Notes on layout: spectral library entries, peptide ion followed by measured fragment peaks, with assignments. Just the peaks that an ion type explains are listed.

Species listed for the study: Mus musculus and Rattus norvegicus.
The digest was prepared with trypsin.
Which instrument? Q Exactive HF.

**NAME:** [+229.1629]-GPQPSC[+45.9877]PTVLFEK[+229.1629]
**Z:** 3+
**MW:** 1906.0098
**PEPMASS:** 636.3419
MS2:
120.080, 41 <imm(F)>
157.096, 5 <int. PS-CO>
167.080, 14 <int. PS-H2O>
171.112, 11 <int. PT-CO>
181.096, 30 <int. PT-H2O>
185.091, 3 <int. PS>
199.106, 9 <int. PT>
226.117, 4 <int. PQ>
230.169, 62 <whole tag>
280.164, 9 <int. PTV-H2O>
287.190, 29 <b1>
298.174, 6 <int. PTV>
376.273, 60 <y1>
384.243, 7 <b2>
484.305, 36 <a3>
487.305, 7 <y2-H2O>
505.315, 63 <y2>
512.300, 94 <b3>
652.383, 100 <y3>
668.388, 17 <a5>
678.374, 16 <b5-H2O>
689.354, 3 <y10-H2O²⁺>
696.383, 35 <b5>
765.466, 49 <y4>
817.383, 15 <a6>
827.367, 4 <b6-H2O>
845.380, 56 <b6>
864.536, 10 <y5>
1015.485, 4 <a8>
1025.469, 36 <b8-H2O>
1043.480, 23 <b8>
1062.634, 4 <y7>
1063.634, 5 <y7+i>
1114.552, 5 <a9>
1142.550, 15 <b9>
END
Assignment confidence: very high

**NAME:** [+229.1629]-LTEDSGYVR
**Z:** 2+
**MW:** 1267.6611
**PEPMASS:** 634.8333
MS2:
136.075, 91 <imm(Y)>
158.091, 18 <y1-NH3>
175.118, 51 <y1>
230.169, 100 <whole tag>
257.159, 18 <y2-NH3>
274.185, 15 <y2>
308.122, 5 <int. SGY>
315.257, 16 <a1>
343.252, 23 <b1>
573.343, 9 <b3>
581.301, 46 <y5>
625.829, 5 <parent-H2O²⁺>
688.369, 28 <b4>
696.327, 6 <y6>
832.422, 7 <b6>
926.426, 8 <y8>
995.485, 15 <b7>
END
Assignment confidence: very high

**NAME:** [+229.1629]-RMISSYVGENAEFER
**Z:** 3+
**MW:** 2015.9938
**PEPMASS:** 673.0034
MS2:
120.080, 36 <imm(F)>
136.075, 55 <imm(Y)>
158.092, 12 <y1-NH3>
175.118, 36 <y1>
230.169, 100 <whole tag>
359.211, 13 <b4²⁺>
451.226, 12 <y3>
484.263, 24 <b6²⁺>
500.282, 17 <b2-NH3>
533.795, 19 <b7²⁺>
562.307, 11 <b8²⁺>
613.367, 11 <b3-NH3>
626.826, 5 <b9²⁺>
683.847, 17 <b10²⁺>
765.344, 11 <y6>
783.889, 10 <b12²⁺>
787.436, 11 <b5-NH3>
921.942, 5 <b14²⁺>
939.525, 10 <a6>
951.410, 50 <y8>
967.518, 8 <b6>
1050.483, 12 <y9>
END
Assignment confidence: very high

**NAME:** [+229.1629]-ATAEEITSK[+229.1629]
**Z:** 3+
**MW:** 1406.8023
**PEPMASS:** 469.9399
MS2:
173.091, 2 <int. TA>
187.143, 2 <int. IT-CO>
197.127, 4 <int. IT-H2O>
215.138, 6 <int. IT>
230.169, 62 <whole tag>
241.080, 4 <int. EE-H2O>
259.091, 1 <int. EE>
273.211, 13 <a1>
282.680, 1 <y3²⁺>
301.205, 26 <b1>
374.257, 8 <a2>
376.273, 45 <y1>
402.253, 38 <b2>
445.295, 17 <a3>
455.278, 5 <b3-H2O>
463.305, 74 <y2>
463.936, 2 <parent-H2O³⁺>
473.289, 43 <b3>
546.342, 4 <y3-H2O>
564.352, 72 <y3>
574.337, 18 <a4>
602.331, 65 <b4>
659.425, 2 <y4-H2O>
677.435, 5 <y4>
703.378, 19 <a5>
713.365, 2 <b5-H2O>
731.373, 100 <b5>
816.460, 2 <a6>
844.460, 8 <b6>
END
Assignment confidence: very high

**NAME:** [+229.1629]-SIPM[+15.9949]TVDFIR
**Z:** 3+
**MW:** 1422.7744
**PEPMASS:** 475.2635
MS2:
120.080, 15 <imm(F)>
158.091, 5 <y1-NH3>
173.127, 7 <int. TV-CO>
175.118, 22 <y1>
183.112, 2 <int. TV-H2O>
201.122, 3 <int. TV>
215.101, 2 <int. VD>
230.169, 22 <whole tag>
233.163, 5 <int. FI-CO>
235.106, 10 <int. DF-CO>
245.093, 3 <int. PM[+15.9949]>
261.158, 3 <int. FI>
263.101, 4 <int. DF>
271.175, 6 <y2-NH3>
288.201, 5 <y2>
289.205, 17 <a1>
316.147, 3 <int. TVD>
317.200, 55 <b1>
402.288, 27 <a2>
412.272, 5 <b2-H2O>
418.243, 3 <y3-NH3>
430.283, 100 <b2>
435.268, 26 <y3>
453.930, 3 <parent-CH4SO³⁺>
488.747, 2 <y8-H2O²⁺>
550.295, 33 <y4>
610.374, 4 <b4-CH4SO>
649.363, 12 <y5>
674.372, 6 <b4>
750.410, 17 <y6>
757.406, 3 <b5-H2O>
775.420, 2 <b5>
833.449, 3 <y7-CH4SO>
END
Assignment confidence: very high

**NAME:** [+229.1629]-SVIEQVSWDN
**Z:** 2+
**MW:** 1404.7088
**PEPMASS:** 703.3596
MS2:
133.060, 12 <y1>
159.091, 84 <imm(W)>
230.076, 3 <y2-H2O>
230.169, 59 <whole tag>
231.060, 10 <y2-NH3>
246.122, 23 <int. SW-CO>
248.086, 25 <y2>
256.106, 3 <int. SW-H2O>
274.117, 19 <int. SW>
289.206, 15 <a1>
302.111, 14 <int. WD>
317.200, 60 <b1>
388.273, 29 <a2>
389.143, 15 <int. SWD>
416.268, 69 <b2>
417.138, 5 <y3-NH3>
434.165, 5 <y3>
501.357, 17 <a3>
529.352, 68 <b3>
630.400, 14 <a4>
658.393, 63 <b4>
758.457, 14 <a5>
786.451, 100 <b5>
857.525, 4 <a6>
885.519, 47 <b6>
954.539, 31 <b7-H2O>
972.550, 28 <b7>
END
Assignment confidence: very high